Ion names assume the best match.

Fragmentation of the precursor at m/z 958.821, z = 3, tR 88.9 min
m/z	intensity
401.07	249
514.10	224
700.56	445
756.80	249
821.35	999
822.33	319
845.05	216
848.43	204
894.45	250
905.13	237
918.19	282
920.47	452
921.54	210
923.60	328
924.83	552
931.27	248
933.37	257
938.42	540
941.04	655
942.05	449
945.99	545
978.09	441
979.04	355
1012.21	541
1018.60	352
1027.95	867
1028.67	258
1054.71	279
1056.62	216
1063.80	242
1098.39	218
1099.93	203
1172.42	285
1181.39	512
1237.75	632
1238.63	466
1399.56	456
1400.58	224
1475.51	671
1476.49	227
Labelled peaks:
401.07  y3
514.10  b5 or y4
700.56  y13^2+
756.80  y14^2+
821.35  y7
822.33  y7 isotope
920.47  y8
921.54  y8 isotope
933.37  b17-H2O^2+
978.09  b18^2+
1018.60  b19-H2O^2+
1027.95  b19^2+
1063.80  y19^2+
1098.39  y20-H2O^2+
1099.93  b21^2+
1181.39  y21^2+ or b22^2+
1237.75  b23^2+
1399.56  y13
1400.58  y13 isotope
1475.51  b13
1476.49  b13 isotope
Proposed sequence: LAEVTFSDRVEDLPDPVAVGSYLPER
ID confidence: highly likely, 90%
Elemental formula: C128H200N32O43 | Theoretical neutral mass: 2873.4447 Da | Bond coverage: 7 of 25 | Residues the ladder does not order: L1-S7, D8-D12, P14-A18, G20-S21, Y22-L23, P24-R26

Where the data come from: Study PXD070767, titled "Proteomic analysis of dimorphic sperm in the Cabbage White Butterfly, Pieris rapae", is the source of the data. Origin (species): Pieris rapae rapae. The sample: health: wild-caught adult male. The peptides result from digestion with trypsin. Instrument: Orbitrap Fusion Lumos, CID. Fragments were measured at unit resolution, so match them within 0.5 m/z.